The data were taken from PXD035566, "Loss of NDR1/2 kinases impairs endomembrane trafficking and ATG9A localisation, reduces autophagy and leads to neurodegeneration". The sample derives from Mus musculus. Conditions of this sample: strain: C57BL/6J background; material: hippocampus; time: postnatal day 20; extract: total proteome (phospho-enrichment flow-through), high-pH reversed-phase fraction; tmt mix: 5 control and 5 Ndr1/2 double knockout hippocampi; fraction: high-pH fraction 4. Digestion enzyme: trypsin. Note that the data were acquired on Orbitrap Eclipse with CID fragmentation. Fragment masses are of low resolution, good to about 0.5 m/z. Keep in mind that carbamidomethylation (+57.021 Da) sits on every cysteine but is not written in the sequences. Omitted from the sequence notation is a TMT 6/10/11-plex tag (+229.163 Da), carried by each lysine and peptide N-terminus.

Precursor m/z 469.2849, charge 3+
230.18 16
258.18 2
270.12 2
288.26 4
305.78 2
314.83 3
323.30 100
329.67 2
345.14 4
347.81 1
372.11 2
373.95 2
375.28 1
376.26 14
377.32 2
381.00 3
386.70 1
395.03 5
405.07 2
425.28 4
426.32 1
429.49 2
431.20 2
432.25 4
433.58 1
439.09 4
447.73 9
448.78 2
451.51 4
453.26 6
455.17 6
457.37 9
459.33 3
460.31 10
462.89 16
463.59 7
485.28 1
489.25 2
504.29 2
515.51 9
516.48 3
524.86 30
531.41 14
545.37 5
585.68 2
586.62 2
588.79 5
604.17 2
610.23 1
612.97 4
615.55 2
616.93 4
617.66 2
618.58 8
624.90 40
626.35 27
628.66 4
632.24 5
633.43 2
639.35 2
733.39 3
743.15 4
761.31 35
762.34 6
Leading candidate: DSLSELRK - fairly high
PTMs: only the fixed ones | Molecular formula: C55[13C]8H110N14[15N]2O19 | Calculated monoisotopic mass: 1404.8342 Da | Explained intensity: 42% | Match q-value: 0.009 | Observed mass: 1404.833 Da
Explained peaks: 323.30 [y3++] | 761.31 [b5+] | 531.41 [y7++] | 376.26 [y1+] | 515.51 [b7++] | 762.34 [b5+ isotope] | 632.24 [b4+] | 545.37 [b3+] | 345.14 [b1+] | 432.25 [b2+] | 633.43 [b4+ isotope] | 377.32 [y1+ isotope]